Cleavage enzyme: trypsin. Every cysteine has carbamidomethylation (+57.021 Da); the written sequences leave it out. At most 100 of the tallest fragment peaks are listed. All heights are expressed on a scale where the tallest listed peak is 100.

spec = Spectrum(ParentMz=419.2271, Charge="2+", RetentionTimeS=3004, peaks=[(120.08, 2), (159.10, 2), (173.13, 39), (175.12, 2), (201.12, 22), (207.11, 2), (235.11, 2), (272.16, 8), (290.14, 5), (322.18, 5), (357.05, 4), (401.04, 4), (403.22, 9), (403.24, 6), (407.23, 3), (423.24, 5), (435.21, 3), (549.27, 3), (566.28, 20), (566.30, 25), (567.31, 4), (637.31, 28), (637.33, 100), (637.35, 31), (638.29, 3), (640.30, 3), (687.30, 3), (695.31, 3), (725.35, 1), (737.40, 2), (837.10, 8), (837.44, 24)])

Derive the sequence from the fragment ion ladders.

The precursor appears at m/z 419.2271 with charge 2+; its neutral mass is 836.440 Da.

Series: y; read from: C-terminus; start: water plus a proton (19.018):
y1 175.12: +156.10 = R
y2 290.14: +115.02 = D
y3 403.22: +113.08 = L/I
y4 566.30: +163.08 = Y
y5 637.33: +71.03 = A
Subtracting the last y ion from MH+: 200.12 = a gap that may be L/I + S, or T + V (this step gives no order)

Reading from the N-terminal end, the b series starts at a proton (1.007):
b2 201.12: +200.11 = a gap that may be L/I + S, or T + V (this step gives no order)
b3 272.16: +71.04 = A

These steps get as far as {200.11}AYLDR, leaving the gaps open. L = Leu or Ile.

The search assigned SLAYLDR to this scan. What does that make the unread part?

The gap of 200.11 is SL, calculated 200.116.
Peptide mass: 836.439 Da (calculated).

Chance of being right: 98%
Assigned peaks: a2 = 173.13, y1 = 175.12, b2 = 201.12, b3 = 272.16, y2 = 290.14, y3 = 403.22, y4-NH3 = 549.27, y4 = 566.30, y5 = 637.33, prec = 837.44